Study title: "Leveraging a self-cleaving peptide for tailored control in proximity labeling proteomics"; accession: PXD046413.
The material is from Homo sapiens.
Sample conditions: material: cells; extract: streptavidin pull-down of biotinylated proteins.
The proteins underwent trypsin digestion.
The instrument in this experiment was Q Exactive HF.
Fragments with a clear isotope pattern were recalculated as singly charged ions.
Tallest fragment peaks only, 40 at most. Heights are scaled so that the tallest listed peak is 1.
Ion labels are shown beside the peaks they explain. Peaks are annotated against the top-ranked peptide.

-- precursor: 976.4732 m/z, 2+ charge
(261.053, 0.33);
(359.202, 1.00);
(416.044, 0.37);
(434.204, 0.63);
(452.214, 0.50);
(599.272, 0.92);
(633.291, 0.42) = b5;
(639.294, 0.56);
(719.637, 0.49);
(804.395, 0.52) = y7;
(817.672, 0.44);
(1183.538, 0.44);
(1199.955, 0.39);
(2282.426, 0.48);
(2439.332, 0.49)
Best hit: KENFNITWDDLKDGEK
Probability correct: 60%
Other candidates: another sequence or form (prob. 40%)